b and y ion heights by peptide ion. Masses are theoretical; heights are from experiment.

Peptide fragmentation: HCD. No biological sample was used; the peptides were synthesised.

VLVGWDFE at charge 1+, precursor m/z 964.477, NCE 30
-----
[148.060 9] <y1>
[213.160 100] <b2>
[295.129 59] <y2>
[312.228 14] <b3>
[369.250 29] <b4>
[410.156 17] <y3>
[555.329 9] <b5>
[596.235 9] <y4>
[653.257 9] <y5>
[670.356 17] <b6>
[752.325 15] <y6>
[817.424 5] <b7>
-----

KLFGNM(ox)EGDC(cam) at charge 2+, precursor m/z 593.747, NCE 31
-----
[179.048 100] <y1>
[242.186 13] <b2>
[294.075 30] <y2>
[351.097 10] <y3>
[354.181 3] <b6²⁺>
[389.255 20] <b3>
[418.702 2] <b7²⁺>
[446.276 3] <b4>
[480.139 4] <y4>
[504.726 2] <b9²⁺>
[560.319 4] <b5>
[627.175 4] <y5>
[707.354 9] <b6>
[836.397 13] <b7>
[893.419 8] <b8>
[945.308 4] <y8>
[1008.445 35] <b9>
-----

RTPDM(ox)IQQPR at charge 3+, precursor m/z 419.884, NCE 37
-----
[175.119 20] <y1>
[178.108 2] <b3²⁺>
[235.622 1] <b4²⁺>
[258.156 15] <b2>
[272.172 25] <y2>
[309.139 3] <b5²⁺>
[400.230 18] <y3>
[452.221 3] <y7²⁺>
[470.236 100] <b4>
[528.289 45] <y4>
[617.271 27] <b5>
[641.373 15] <y5>
[730.355 1] <b6>
-----

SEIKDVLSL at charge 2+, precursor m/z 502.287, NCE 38
-----
[132.102 89] <y1>
[217.082 57] <b2>
[219.134 100] <y2>
[330.166 12] <b3>
[458.261 5] <b4>
[573.288 55] <b5>
[672.356 44] <b6>
[674.408 5] <y6>
[785.440 6] <b7>
[787.492 2] <y7>
-----

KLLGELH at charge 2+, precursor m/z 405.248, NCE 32
-----
[156.077 100] <y1>
[242.186 5] <b2>
[269.161 31] <y2>
[355.270 2] <b3>
[398.203 4] <y3>
[455.225 23] <y4>
[541.334 3] <b5>
[568.309 38] <y5>
[654.419 2] <b6>
[681.393 20] <y6>
-----

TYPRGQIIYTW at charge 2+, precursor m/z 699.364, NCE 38
-----
[205.097 100] <y1>
[265.118 29] <b2>
[306.145 88] <y2>
[352.180 2] <b6²⁺>
[408.722 3] <b7²⁺>
[465.264 2] <b8²⁺>
[469.208 2] <y3>
[518.272 16] <b4>
[575.294 5] <b5>
[703.352 47] <b6>
[816.436 94] <b7>
[929.520 88] <b8>
[1092.584 30] <b9>
[1133.610 28] <y9>
[1193.631 7] <b10>
-----

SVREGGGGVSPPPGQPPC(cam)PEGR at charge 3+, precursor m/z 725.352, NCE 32
-----
[175.119 2] <y1>
[187.108 3] <b2>
[232.140 8] <y2>
[358.163 11] <y6²⁺>
[406.690 50] <y7²⁺>
[443.723 9] <b10²⁺>
[458.236 11] <y4>
[492.249 14] <b11²⁺>
[540.775 5] <b12²⁺>
[547.756 10] <y10²⁺>
[596.282 77] <y11²⁺>
[618.266 3] <y5>
[643.316 4] <b7>
[644.809 76] <y12²⁺>
[681.842 4] <b15²⁺>
[700.337 16] <b8>
[715.319 21] <y6>
[799.406 22] <b9>
[812.372 100] <y7>
[886.438 94] <b10>
[940.431 5] <y8>
[983.490 3] <b11>
[997.452 11] <y9>
[1094.505 67] <y10>
[1191.557 42] <y11>
[1234.617 3] <b14>
[1288.610 10] <y12>
[1362.676 14] <b15>
-----